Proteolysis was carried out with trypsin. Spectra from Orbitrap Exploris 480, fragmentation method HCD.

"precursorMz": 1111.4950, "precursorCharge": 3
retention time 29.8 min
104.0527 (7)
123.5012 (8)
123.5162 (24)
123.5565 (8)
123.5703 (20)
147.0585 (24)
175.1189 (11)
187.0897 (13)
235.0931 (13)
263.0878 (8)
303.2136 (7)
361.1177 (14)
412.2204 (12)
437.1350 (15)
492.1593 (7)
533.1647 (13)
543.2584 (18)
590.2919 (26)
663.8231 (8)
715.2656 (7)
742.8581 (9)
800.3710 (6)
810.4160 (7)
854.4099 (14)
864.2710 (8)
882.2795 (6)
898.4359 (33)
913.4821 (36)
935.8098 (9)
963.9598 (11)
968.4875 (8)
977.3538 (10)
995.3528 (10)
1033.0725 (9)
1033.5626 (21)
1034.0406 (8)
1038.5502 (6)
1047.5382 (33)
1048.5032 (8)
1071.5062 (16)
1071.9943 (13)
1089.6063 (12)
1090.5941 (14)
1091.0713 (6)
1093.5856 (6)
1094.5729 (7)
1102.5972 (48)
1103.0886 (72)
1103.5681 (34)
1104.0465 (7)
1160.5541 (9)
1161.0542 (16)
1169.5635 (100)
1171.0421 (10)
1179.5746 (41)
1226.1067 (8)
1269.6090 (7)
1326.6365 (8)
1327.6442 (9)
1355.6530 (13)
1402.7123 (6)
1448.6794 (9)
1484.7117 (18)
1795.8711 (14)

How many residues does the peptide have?
A total of 30 residues.

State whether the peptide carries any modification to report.
Yes, propionamide on C3.

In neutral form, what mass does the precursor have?
In daltons, 3331.463, from (m/z − 1.00728) × 3.

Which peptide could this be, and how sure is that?
MMC[Propionamide]GEGDSIPVSQMPVDGTFPNGTSQYEKR
Reliability: highly likely

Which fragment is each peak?
y1 (175.1189), y2 (303.2136), y6 (810.4160), y8 (968.4875), y10 (1179.5746), y10²⁺ (590.2919), y11 (1326.6365), y11²⁺ (663.8231), y13 (1484.7117), y13²⁺ (742.8581), y14²⁺ (800.3710), y16 (1795.8711), y16²⁺ (898.4359), y17²⁺ (963.9598), y19²⁺ (1071.5062), y21²⁺ (1169.5635), y22²⁺ (1226.1067), y23²⁺ (1269.6090), y25²⁺ (1355.6530), y27²⁺ (1448.6794), b2 (263.0878), b3 (437.1350), b8 (882.2795), b9 (995.3528), y21-H2O²⁺ (1160.5541), y21-NH3²⁺ (1161.0542), b8-H2O (864.2710), b9-H2O (977.3538), a2 (235.0931), internal C[Propionamide]GE (361.1177), internal PVSQ (412.2204), internal MC[Propionamide]GE (492.1593), internal PVSQM (543.2584), imm M (104.0527), y11 iso1 (1327.6442)

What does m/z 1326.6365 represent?
Peak m/z 1326.6365 -> y11: the last 11 residues (FPNGTSQYEKR), charge 1+.